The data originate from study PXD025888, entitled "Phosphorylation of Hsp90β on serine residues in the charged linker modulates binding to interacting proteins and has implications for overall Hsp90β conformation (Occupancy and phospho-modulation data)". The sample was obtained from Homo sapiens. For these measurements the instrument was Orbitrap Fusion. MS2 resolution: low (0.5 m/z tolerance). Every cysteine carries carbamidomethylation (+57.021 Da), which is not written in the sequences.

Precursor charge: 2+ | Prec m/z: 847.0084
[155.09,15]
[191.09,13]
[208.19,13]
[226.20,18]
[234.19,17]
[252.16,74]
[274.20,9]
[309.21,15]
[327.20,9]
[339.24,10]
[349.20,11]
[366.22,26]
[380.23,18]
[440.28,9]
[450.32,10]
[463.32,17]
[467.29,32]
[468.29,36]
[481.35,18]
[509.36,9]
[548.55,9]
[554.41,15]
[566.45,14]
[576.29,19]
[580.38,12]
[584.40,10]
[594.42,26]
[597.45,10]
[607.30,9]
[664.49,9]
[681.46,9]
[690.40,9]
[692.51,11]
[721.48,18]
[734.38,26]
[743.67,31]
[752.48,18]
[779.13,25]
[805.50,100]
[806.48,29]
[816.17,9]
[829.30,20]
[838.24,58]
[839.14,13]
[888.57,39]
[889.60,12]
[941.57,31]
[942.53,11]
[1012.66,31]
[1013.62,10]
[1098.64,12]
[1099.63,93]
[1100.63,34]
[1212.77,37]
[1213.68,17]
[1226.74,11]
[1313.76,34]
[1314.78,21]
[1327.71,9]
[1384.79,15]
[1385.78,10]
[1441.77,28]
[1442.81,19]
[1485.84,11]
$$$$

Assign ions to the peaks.
155.09 -> y1 +K(+8); 252.16 -> y2 +P; 366.22 -> y3 +N; 467.29 -> y4 +T; 580.38 -> y5 +I; 805.50 -> y7 +PQ; 941.57 -> y8 +K(+8); 1012.66 -> y9 +A; 1099.63 -> y10 +S; 1212.77 -> y11 +I; 1313.76 -> y12 +T; 1384.79 -> y13 +A; 1485.84 -> y14 +T; 743.67 -> y14^2+; 779.13 -> y15^2+ +A; 208.19 -> b2 +K(+8)A; 309.21 -> b3 +T; 380.23 -> b4 +A; 481.35 -> b5 +T; 594.42 -> b6 +I; 681.46 -> b7 +S; 752.48 -> b8 +A; 888.57 -> b9 +K(+8); 1226.74 -> b12 +PQI; 1327.71 -> b13 +T; 1441.77 -> b14 +N; 721.48 -> b14^2+; 234.19 -> y2-H2O; 349.20 -> y3-NH3; 450.32 -> y4-NH3; 690.40 -> y6-H2O; 191.09 -> b2-NH3; 463.32 -> b5-H2O; 576.29 -> b6-H2O; 566.45 -> a6; 664.49 -> b7-NH3 or b13^2+; 734.38 -> b8-H2O or y14-H2O^2+; 838.24 -> p-H2O^2+; 806.48 -> y7 isotope; 889.60 -> b9 isotope; 942.53 -> y8 isotope; 1013.62 -> y9 isotope; 1100.63 -> y10 isotope; 1213.68 -> y11 isotope; 1314.78 -> y12 isotope; 1385.78 -> y13 isotope; 1442.81 -> b14 isotope

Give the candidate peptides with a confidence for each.
1. K(+8)ATATISAK(+8)PQITNPK(+8) - 99%

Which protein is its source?
WW domain-binding protein 11 (WBP11, Q9Y2W2), residues 557 to 572.

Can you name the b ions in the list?
b2, b3, b4, b5, b6, b7, b8, b9, b12, b13 and b14.